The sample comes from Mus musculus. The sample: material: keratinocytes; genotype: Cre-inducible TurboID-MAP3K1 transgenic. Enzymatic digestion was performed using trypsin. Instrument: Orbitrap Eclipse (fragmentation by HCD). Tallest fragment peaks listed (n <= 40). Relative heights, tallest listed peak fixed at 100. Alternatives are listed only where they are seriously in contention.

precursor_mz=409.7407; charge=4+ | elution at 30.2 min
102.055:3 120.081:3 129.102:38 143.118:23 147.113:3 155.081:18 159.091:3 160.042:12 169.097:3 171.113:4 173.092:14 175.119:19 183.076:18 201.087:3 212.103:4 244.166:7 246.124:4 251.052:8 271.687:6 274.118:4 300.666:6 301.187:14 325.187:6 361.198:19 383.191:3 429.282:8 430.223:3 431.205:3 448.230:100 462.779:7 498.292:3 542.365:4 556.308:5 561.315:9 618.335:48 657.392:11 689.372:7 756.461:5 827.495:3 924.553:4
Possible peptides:
* [Carbamidomethyl]-VGGEIKAPAVDIKGPK, probability 50%
* VGGE[Carbamidomethyl]IKAPAVDIKGPK, probability 15%
* VGGEIK[Carbamidomethyl]APAVDIKGPK, probability 5%
Neutral mass: 1634.934 Da
Identified fragments, taking the likeliest candidate: y1 (147.113); y2 (244.166); y3 (301.187); y4 (429.282); y5 (542.365); y5++ (271.687); y6 (657.392); y7 (756.461); y8 (827.495); y9 (924.553); y9++ (462.779); y10++ (498.292); a1 (129.102); PAVD internal (383.191); imm. E (102.055)